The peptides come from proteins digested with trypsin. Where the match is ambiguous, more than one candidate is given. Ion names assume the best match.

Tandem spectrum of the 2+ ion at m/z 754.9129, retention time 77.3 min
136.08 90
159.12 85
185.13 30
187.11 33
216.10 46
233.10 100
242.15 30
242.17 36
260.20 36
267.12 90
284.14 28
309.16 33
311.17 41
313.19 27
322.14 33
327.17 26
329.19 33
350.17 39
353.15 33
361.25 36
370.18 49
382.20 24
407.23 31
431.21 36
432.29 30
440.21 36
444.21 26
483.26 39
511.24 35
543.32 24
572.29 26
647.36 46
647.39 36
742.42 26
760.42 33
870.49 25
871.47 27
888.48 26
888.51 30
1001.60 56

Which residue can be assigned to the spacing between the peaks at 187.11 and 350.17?
With a residue mass of 163.06, tyrosine (Y) matches the gap of 163.06.

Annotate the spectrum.
159.12	a2
1001.60	y9
647.36	y6
311.17	internal QLS-H2O
350.17	b3
361.25	y3
260.20	y2
329.19	internal QLS
187.11	b2
432.29	y4
888.51	y8
313.19	internal AIQ
871.47	y8-NH3
742.42	y7-H2O
870.49	y8-H2O
543.32	y5-NH3

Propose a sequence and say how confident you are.
SVYSAIQLSQATIK
Conf.: very high

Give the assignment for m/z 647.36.
It is y6 at m/z 647.36: the last 6 residues (SQATIK), charge 1+.

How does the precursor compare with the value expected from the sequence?
Taking 754.9196 as the calculated m/z, the error equals -8.8 ppm.

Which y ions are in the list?
y2, y3, y4, y6, y8 and y9.

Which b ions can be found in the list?
b2 and b3.